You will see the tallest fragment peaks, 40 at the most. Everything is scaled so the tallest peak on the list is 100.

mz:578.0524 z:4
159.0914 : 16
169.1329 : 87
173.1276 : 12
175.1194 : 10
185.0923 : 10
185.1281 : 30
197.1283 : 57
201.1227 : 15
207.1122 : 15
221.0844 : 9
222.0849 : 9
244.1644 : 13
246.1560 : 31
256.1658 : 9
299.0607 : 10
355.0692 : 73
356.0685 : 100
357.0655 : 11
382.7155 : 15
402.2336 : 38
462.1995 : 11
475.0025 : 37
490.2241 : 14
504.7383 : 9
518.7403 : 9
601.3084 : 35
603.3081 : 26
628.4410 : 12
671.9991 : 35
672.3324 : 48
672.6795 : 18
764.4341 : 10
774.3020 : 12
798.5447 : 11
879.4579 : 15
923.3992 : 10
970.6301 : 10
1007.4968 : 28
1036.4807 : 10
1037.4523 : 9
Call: VPVPDERYDFLVDSFKPASK
Confidence in the match: 0.90
Lower-ranked matches: none
PTMs: none | Elemental formula: C107H161N25O32 | Bond coverage: 6 of 19 | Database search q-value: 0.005 | Source protein: Obg-like ATPase 1 (TRIADDRAFT_30808, B3S896) | Neutral mass: 2308.180 Da | Peptide ends: one end was not made by the enzyme
Explained peaks:
a2: 169.1329
b2: 197.1283
y7^2: 382.7155
y4: 402.2336
y15^3: 601.3084
y17^3: 671.9991
y17^3 M+1: 672.3324
y7: 764.4341
y8: 879.4579
y17^2: 1007.4968

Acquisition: Material from Trichoplax sp. H2 was analysed. Experimental condition: material: whole animals. Proteins were digested with trypsin. Spectra were recorded on Q Exactive using HCD fragmentation.